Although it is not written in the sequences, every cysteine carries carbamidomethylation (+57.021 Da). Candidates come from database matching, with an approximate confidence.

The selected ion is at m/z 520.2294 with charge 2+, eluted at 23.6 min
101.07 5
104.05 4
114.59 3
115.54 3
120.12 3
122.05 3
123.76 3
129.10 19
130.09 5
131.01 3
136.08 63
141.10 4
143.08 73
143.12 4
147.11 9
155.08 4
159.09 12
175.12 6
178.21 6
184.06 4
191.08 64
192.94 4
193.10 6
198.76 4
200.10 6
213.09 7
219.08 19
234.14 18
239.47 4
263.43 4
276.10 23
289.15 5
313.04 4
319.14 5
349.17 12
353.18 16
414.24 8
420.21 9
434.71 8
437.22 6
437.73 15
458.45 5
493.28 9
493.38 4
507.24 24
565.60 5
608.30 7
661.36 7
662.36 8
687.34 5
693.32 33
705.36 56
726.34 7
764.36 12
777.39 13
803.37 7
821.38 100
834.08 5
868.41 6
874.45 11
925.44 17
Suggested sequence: SMGAWSADSK (prob. 99%)
Chemical formula: C43H66N12O16S; Calculated mass: 1038.4440 Da; Precursor error: +0.2 ppm; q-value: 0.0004; Protein's organism: Flavobacterium johnsoniae; Neutral mass: 1038.444 Da
Marked peaks: imm(M) at 104.05, y1-H2O at 129.10, y1-NH3 at 130.09, y1 at 147.11, imm(W) at 159.09, a2 at 191.08, b2 at 219.08, y2 at 234.14, b3 at 276.10, y3 at 349.17, y4 at 420.21, y5 at 507.24, y6 at 693.32, y7 at 764.36, y8-H2O at 803.37, y8 at 821.38

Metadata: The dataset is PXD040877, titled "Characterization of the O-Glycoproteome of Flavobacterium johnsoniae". Taxon: Flavobacterium johnsoniae UW101. Protease for the digest: trypsin. Acquired on Orbitrap Fusion Lumos.